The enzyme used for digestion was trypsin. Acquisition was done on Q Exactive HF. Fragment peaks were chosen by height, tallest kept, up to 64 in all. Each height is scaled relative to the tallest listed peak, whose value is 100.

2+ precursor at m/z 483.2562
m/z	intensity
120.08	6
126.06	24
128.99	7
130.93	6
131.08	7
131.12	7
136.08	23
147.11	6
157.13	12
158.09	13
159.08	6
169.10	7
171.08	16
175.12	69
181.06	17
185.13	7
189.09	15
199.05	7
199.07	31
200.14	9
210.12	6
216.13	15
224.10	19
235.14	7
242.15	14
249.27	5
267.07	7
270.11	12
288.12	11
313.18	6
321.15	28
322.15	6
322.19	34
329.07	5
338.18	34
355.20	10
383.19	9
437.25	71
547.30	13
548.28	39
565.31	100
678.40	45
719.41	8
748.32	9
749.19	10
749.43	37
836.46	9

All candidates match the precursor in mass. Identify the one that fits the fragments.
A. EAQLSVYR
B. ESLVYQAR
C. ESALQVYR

Selected: C, ESALQVYR. Counting the matched b and y ions gives 4 for A, 3 for B and 8 for C.

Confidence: firm, 99%
Annotation: 131.08: internal SA-CO | 136.08: imm. Y | 157.13: internal AL-CO | 158.09: y1-NH3 | 159.08: internal SA | 175.12: y1 | 185.13: internal AL | 189.09: a2 | 199.07: b2-H2O | 242.15: internal LQ | 270.11: b3-H2O | 288.12: b3 | 313.18: internal ALQ | 321.15: y2-NH3 | 338.18: y2 | 383.19: b4-H2O | 437.25: y3 | 547.30: y4-H2O | 548.28: y4-NH3 | 565.31: y4 | 678.40: y5 | 749.43: y6 | 836.46: y7